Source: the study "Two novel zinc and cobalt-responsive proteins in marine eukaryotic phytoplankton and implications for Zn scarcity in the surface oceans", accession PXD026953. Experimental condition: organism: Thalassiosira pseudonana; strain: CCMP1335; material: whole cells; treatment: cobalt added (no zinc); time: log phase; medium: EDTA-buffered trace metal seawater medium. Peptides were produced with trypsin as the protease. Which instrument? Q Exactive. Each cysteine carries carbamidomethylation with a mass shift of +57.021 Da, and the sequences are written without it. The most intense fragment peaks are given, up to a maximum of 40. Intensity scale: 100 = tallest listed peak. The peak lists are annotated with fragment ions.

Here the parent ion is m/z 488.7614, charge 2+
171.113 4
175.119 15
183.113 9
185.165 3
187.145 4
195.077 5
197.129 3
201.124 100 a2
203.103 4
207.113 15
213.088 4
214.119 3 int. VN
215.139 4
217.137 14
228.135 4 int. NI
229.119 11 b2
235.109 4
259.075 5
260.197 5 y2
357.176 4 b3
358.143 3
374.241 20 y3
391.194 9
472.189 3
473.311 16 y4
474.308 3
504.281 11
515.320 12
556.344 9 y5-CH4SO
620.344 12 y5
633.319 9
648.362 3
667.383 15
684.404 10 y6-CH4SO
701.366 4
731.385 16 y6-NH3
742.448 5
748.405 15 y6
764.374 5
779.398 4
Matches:
* DLQM[Oxidation]VNIK: 99%
Modified residues: oxidation on M4
Molecular formula: C41H73N11O14S
Precursor mass error: +2.4 ppm
Intensity explained: 55%
Cleavages seen: 5 of 7
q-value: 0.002